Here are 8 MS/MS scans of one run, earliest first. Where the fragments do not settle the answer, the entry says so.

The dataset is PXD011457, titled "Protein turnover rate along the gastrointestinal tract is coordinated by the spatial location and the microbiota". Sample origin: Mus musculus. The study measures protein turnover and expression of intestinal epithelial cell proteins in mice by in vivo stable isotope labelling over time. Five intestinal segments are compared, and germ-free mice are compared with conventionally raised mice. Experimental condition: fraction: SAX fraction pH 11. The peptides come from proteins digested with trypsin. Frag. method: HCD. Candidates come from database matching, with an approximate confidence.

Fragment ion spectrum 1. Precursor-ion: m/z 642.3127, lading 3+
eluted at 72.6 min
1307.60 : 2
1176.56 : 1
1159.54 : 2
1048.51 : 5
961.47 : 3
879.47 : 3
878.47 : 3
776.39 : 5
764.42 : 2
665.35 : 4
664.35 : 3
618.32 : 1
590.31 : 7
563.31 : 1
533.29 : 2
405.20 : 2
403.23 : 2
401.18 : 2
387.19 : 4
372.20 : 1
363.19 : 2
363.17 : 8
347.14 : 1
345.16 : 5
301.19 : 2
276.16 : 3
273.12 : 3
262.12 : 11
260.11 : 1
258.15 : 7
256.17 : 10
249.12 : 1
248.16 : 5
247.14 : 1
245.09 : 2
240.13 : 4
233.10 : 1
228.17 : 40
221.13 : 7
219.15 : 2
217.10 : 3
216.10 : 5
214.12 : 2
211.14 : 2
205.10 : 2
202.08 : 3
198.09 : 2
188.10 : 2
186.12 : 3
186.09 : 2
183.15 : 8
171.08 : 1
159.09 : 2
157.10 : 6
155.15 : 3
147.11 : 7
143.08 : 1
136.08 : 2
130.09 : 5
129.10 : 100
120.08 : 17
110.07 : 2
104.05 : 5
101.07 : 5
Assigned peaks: {"101.07": "imm. Q", "104.05": "imm. M", "120.08": "imm. F", "129.10": "a1", "130.09": "y1-NH3", "147.11": "y1", "157.10": "b1", "159.09": "imm. W", "186.09": "int GQ", "186.12": "int GK", "188.10": "int NT-CO", "198.09": "int NT-H2O", "205.10": "int TM-CO", "216.10": "int NT", "219.15": "int VF-CO", "228.17": "a2", "233.10": "int TM", "247.14": "int VF", "256.17": "b2", "258.15": "y2-H2O", "260.11": "int MQ", "262.12": "int FN", "273.12": "int QSG", "276.16": "y2", "345.16": "int FNT-H2O", "347.14": "int NTM", "363.17": "int FNT", "372.20": "int WGK", "387.19": "y3-H2O", "403.23": "b3", "405.20": "y3", "533.29": "y4", "590.31": "y5", "618.32": "b5", "776.39": "y6", "961.47": "y8", "1048.51": "y9", "1159.54": "y10-NH3", "1176.56": "y10", "1307.60": "y11"}
Top hit: (cam)-VVFNTMQSGQWGKEEK, good
Calculated mass: 1923.9149 Da; Source protein: Galectin-4 (Lgals4, Q8K419); Neutral mass: 1923.916 Da; Order not fixed by the main ion series: N4-T5, G9-Q10

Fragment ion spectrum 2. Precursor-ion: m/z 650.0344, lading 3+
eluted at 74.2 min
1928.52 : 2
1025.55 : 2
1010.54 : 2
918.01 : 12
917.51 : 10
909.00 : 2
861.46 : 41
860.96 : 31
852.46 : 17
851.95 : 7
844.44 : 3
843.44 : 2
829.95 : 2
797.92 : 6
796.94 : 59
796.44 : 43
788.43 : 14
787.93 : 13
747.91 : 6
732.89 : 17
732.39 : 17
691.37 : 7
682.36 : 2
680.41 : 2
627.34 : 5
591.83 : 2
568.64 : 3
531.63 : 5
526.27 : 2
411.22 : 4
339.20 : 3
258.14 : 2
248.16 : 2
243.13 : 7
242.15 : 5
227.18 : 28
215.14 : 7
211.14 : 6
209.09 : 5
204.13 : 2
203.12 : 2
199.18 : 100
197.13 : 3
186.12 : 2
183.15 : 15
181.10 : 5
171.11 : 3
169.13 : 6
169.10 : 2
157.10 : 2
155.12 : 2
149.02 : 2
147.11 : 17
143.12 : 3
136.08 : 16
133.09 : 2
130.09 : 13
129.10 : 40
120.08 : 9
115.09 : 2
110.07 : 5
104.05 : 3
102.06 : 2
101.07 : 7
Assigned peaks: {"101.07": "imm. Q", "102.06": "imm. E", "129.10": "y1-H2O", "130.09": "y1-NH3", "136.08": "imm. Y", "143.12": "int AV-CO", "147.11": "y1", "171.11": "int AV", "183.15": "int PI-CO", "199.18": "a2", "211.14": "int PI", "215.14": "int IE-CO", "227.18": "b2", "242.15": "int IQ", "243.13": "int IE", "248.16": "y2", "339.20": "int PIQ", "411.22": "y3", "627.34": "y10^2", "680.41": "y5", "691.37": "y11^2", "747.91": "y12^2", "787.93": "y13-NH3^2", "788.43": "y13-NH3^2+i", "796.44": "y13^2", "796.94": "y13^2+i", "851.95": "y14-H2O^2", "852.46": "y14-NH3^2", "860.96": "y14^2", "861.46": "y14^2+i", "909.00": "y15-NH3^2", "917.51": "y15^2", "918.01": "y15^2+i", "1010.54": "y8"}
Top hit: IIEPIQSRC(cam)AVLRYTK at M+1, firm
Calculated mass: 1946.0772 Da; Source protein: Replication factor C subunit 2 (Rfc2, Q9WUK4); Neutral mass: 1947.081 Da (M+1 peak); Order not fixed by the main ion series: S7-R8, C9-V11, L12-R13

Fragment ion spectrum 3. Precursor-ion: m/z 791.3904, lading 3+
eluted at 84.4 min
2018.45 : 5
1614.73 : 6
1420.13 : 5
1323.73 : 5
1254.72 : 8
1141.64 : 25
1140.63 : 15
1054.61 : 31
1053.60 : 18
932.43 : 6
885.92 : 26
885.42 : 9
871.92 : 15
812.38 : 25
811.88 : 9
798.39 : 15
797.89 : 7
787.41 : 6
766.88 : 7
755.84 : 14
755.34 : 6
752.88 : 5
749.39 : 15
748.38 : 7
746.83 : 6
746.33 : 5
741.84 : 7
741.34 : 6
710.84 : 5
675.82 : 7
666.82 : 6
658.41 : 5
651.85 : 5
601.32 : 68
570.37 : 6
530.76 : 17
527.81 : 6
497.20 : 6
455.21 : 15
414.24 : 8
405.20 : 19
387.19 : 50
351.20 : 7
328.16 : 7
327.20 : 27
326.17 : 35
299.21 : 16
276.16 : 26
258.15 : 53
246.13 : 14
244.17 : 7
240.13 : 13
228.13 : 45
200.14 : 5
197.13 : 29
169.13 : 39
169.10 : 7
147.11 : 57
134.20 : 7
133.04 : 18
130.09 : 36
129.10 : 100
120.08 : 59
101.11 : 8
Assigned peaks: {"101.11": "a1", "120.08": "imm. F", "129.10": "y1-H2O", "130.09": "y1-NH3", "133.04": "imm. C(cam)", "147.11": "y1", "169.10": "b2-NH3", "258.15": "y2-H2O", "276.16": "y2", "326.17": "int PVE", "387.19": "y3-H2O", "405.20": "y3", "455.21": "int PVEE", "530.76": "b10^2", "601.32": "y5", "666.82": "b13-NH3^2", "746.33": "b14-H2O^2", "746.83": "b14-NH3^2", "748.38": "y6", "749.39": "y6+i", "755.34": "b14^2", "755.84": "b14^2+i", "811.88": "b15^2", "812.38": "b15^2+i", "885.42": "b16^2", "885.92": "b16^2+i"}
Top hit: KGSC(cam)GLSRVDSTTC(cam)LFPVEEK at M+2, good
Calculated mass: 2369.1355 Da; Source protein: Glutamine--fructose-6-phosphate aminotransferase [isomerizing] 1 (Gfpt1, P47856); Neutral mass: 2371.149 Da (M+2 peak); Order not fixed by the main ion series: K1-D10, S11-C14, P17-V18

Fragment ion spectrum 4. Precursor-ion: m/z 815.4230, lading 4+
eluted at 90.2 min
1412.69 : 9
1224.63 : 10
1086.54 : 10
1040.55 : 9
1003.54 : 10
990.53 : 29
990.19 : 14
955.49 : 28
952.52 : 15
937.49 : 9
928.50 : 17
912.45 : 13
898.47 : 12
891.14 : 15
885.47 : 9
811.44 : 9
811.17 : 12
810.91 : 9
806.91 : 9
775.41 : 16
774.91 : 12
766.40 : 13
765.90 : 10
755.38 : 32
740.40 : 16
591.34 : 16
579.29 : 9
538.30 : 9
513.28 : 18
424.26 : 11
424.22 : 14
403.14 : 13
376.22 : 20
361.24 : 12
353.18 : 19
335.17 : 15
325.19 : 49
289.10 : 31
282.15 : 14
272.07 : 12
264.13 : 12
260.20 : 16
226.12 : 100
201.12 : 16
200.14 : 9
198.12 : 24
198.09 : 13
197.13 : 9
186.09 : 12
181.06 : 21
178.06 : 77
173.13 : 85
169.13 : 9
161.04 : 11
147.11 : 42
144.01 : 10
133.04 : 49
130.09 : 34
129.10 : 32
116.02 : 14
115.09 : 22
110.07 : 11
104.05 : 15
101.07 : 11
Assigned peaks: {"101.07": "imm. Q", "104.05": "imm. M", "110.07": "imm. H", "129.10": "y1-H2O", "130.09": "y1-NH3", "147.11": "y1", "173.13": "a2", "200.14": "y2-H2O", "201.12": "b2", "264.13": "int PSP-H2O", "282.15": "int PSP", "325.19": "int VPQ", "353.18": "int PPSA", "376.22": "y4", "424.22": "int PPSAA", "424.26": "int VPQV", "513.28": "y5", "538.30": "int PQVVN", "579.29": "y12^2", "740.40": "y7", "755.38": "y16^2", "810.91": "p-NH3^4", "811.17": "p-NH3^4+i", "811.44": "y8", "898.47": "y9", "937.49": "y10-H2O", "955.49": "y10", "1086.54": "y11", "1412.69": "y15"}
Top hit: TVPQVVNVQELRSNPSPPSAAMGSAVQHSAAK at M+1, fair
Neutral mass: 3257.663 Da (M+1 peak)

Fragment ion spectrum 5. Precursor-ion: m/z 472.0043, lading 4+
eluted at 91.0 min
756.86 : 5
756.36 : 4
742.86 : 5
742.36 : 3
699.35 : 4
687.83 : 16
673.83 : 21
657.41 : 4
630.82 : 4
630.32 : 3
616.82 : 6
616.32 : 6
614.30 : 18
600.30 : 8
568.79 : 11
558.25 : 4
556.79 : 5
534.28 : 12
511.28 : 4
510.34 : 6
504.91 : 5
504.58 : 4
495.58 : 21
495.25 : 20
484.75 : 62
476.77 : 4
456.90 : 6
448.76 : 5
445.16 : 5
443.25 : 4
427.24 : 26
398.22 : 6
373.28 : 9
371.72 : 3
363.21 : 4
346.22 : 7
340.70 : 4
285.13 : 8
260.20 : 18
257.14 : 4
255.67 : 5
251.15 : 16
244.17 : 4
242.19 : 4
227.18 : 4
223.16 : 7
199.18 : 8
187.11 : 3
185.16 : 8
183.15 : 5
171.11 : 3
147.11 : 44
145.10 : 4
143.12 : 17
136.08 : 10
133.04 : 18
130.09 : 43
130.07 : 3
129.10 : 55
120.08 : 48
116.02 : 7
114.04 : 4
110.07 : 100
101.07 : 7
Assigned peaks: {"101.07": "imm. Q", "110.07": "imm. H", "120.08": "imm. F", "129.10": "y1-H2O", "130.09": "y1-NH3", "133.04": "imm. C(cam)", "147.11": "y1", "199.18": "int LL-CO", "223.16": "int HL-CO", "227.18": "int LL", "242.19": "y2-H2O", "251.15": "int HL", "255.67": "y4^2", "257.14": "int FH-CO", "260.20": "y2", "285.13": "int FH", "363.21": "b6^2", "373.28": "y3", "398.22": "int FHL", "427.24": "b7^2", "445.16": "int C(cam)FH", "484.75": "b8^2", "504.58": "b12^3", "504.91": "b12^3+i", "510.34": "y4", "534.28": "b9^2", "558.25": "int C(cam)FHL", "614.30": "b10^2", "657.41": "y5", "687.83": "b11^2", "756.36": "b12^2", "756.86": "b12^2+i"}
Top hit: DSRRPLQDVC(cam)FHLLK at M+1, firm
Calculated mass: 1882.9836 Da; Source protein: Nuclear pore complex protein Nup98-Nup96 (Nup98, Q6PFD9); Neutral mass: 1883.988 Da (M+1 peak); Order not fixed by the main ion series: D1-L6

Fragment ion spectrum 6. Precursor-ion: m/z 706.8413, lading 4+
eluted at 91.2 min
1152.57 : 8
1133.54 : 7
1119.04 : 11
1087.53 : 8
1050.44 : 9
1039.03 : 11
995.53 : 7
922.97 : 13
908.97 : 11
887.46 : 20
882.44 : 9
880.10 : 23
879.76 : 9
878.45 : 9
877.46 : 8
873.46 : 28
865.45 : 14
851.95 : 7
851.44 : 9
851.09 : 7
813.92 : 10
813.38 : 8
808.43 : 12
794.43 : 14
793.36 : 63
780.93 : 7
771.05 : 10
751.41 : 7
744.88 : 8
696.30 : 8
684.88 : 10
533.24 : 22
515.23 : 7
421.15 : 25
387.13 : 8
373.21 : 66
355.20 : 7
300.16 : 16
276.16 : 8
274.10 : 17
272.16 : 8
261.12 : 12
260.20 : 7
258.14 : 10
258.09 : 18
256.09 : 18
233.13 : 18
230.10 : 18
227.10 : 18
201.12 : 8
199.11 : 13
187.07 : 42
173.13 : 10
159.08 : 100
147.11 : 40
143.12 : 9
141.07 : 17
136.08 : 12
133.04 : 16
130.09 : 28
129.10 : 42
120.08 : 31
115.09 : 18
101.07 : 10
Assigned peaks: {"101.07": "imm. Q", "120.08": "imm. F", "129.10": "y1-H2O", "130.09": "y1-NH3", "133.04": "imm. C(cam)", "136.08": "imm. Y", "147.11": "y1", "159.08": "a2", "173.13": "int SL-CO", "187.07": "b2", "199.11": "int PE-CO", "201.12": "int SL", "227.10": "int PE", "230.10": "int PC(cam)-CO", "233.13": "int PY-CO", "256.09": "b3-H2O", "258.09": "int PC(cam)", "258.14": "y2-H2O", "261.12": "int PY", "272.16": "int ASL", "274.10": "b3", "276.16": "y2", "355.20": "y3-H2O", "373.21": "y3", "387.13": "int C(cam)PE", "421.15": "int C(cam)PY", "515.23": "y4-H2O", "533.24": "y4", "696.30": "y5", "793.36": "y6", "813.92": "b14^2", "878.45": "b15-H2O^2", "879.76": "y21^3", "880.10": "y21^3+i", "882.44": "b8", "887.46": "b15^2", "995.53": "b9", "1050.44": "y8"}
Top hit: DASLQPRNIPNRYTFPC(cam)PYC(cam)PEK at M+1, firm
Calculated mass: 2822.3269 Da; Source protein: E3 ubiquitin-protein ligase RNF114 (Rnf114, Q9ET26); Neutral mass: 2823.336 Da (M+1 peak); Order not fixed by the main ion series: D1-A2, L4-N8, P10-T14, P16-C17

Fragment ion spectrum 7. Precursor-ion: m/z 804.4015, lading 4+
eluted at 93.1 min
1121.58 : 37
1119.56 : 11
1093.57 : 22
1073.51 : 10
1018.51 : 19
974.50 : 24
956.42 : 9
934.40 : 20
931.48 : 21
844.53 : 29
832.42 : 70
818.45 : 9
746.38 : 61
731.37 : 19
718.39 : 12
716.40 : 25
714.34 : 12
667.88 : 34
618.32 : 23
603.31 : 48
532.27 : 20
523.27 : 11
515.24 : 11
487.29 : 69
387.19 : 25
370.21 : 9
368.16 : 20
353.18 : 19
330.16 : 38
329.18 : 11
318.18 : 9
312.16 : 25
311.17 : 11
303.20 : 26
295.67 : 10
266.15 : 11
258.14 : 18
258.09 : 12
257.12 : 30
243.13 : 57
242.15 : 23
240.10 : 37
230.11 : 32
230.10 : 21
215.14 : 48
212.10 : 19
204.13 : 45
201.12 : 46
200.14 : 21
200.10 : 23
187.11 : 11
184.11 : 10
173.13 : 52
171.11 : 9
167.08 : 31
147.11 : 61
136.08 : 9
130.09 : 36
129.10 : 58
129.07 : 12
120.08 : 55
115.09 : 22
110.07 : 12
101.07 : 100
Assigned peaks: {"101.07": "imm. Q", "129.10": "y1-H2O", "130.09": "y1-NH3", "147.11": "y1", "215.14": "a2", "243.13": "b2", "257.12": "int AAN", "258.14": "y2-H2O", "311.17": "int SLQ-H2O", "312.16": "b3-H2O", "329.18": "int SLQ", "330.16": "b3", "370.21": "int LQQ", "387.19": "y3-NH3", "515.24": "y4-NH3", "532.27": "y4", "603.31": "y5", "714.34": "y6-NH3", "731.37": "y6", "832.42": "y7", "931.48": "y8", "1018.51": "y9", "1073.51": "y20^2", "1119.56": "y10"}
Top hit: LESLQQQLQAANDARDNAQTSVTQAQQEK at M+1, good
Calculated mass: 3212.5658 Da; Source protein: Nuclear mitotic apparatus protein 1 (Numa1, E9Q7G0); Neutral mass: 3213.577 Da (M+1 peak); Order not fixed by the main ion series: L1-E2, L4-Q9, A10-Q19, Q26-E28

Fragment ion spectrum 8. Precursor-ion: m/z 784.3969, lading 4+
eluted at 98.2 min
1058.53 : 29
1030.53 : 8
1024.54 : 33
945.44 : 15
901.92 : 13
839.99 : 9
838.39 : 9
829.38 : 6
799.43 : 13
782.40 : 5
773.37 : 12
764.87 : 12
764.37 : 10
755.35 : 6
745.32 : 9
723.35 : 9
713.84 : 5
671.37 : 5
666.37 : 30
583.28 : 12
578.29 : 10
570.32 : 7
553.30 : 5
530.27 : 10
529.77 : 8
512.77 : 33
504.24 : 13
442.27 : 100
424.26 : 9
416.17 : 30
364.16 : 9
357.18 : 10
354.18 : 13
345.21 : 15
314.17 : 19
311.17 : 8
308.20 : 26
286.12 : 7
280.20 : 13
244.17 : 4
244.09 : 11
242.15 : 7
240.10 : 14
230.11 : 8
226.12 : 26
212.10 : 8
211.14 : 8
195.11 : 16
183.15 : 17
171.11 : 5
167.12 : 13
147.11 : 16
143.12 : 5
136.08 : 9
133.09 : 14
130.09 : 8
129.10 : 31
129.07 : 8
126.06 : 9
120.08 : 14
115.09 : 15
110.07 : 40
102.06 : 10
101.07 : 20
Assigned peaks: {"101.07": "imm. Q", "102.06": "imm. E", "110.07": "imm. H", "120.08": "imm. F", "129.10": "y1-H2O", "130.09": "y1-NH3", "147.11": "y1", "167.12": "int PP-CO", "183.15": "int LP-CO", "195.11": "int PP", "211.14": "int LP", "212.10": "int QT-H2O", "226.12": "int QP", "230.11": "int QT", "286.12": "int PMG", "308.20": "int PPL", "345.21": "y3", "354.18": "int PQQ", "416.17": "b3", "424.26": "y4-H2O", "442.27": "y4", "512.77": "y9^2", "529.77": "b8^2", "530.27": "int PRFE", "553.30": "y5-NH3", "570.32": "y5", "578.29": "b9^2", "583.28": "int PQQTQ", "666.37": "y12^2", "671.37": "y6", "713.84": "b12-H2O^2", "764.37": "b13-H2O^2", "764.87": "b13-H2O^2+i", "773.37": "b13^2", "782.40": "y7-NH3", "799.43": "y7", "829.38": "b14-NH3^2", "901.92": "b15^2", "945.44": "b7", "1024.54": "y9", "1030.53": "a8", "1058.53": "b8"}
Top hit: FMHPRFELPMGTTEQPPLPQQTQPPTK at M+1, firm
Calculated mass: 3132.5525 Da; Source protein: Cleavage and polyadenylation specificity factor subunit 4 (Cpsf4, Q8BQZ5); Neutral mass: 3133.558 Da (M+1 peak); Order not fixed by the main ion series: F1-H3, P4-E7, M10-T13, E14-Q15, P16-L18, P19-Q20, P25-T26